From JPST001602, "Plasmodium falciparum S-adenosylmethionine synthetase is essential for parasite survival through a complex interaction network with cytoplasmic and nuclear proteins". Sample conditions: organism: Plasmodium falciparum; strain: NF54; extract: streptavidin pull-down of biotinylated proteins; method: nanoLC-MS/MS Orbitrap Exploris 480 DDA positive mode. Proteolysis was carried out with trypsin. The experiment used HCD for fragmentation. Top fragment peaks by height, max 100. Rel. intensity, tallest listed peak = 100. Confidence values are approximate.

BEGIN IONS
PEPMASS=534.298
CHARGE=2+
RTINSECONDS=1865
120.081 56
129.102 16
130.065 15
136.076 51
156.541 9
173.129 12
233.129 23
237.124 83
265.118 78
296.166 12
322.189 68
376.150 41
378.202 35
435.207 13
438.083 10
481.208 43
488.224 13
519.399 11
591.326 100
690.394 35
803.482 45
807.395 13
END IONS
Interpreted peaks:
322.189,y2
591.326,y5
296.166,y5++
690.394,y6
803.482,y7
265.118,b2
378.202,b3
237.124,a2
120.081,immonium F
136.076,immonium Y
Sequences that fit: {"TYLVPTAFR": "confident, 98%"}
Mods: none
Calculated mass: 1066.5811 Da
Explained intensity: 72%
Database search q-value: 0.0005
Residues whose order the peaks leave open: T1-Y2, P5-A7, F8-R9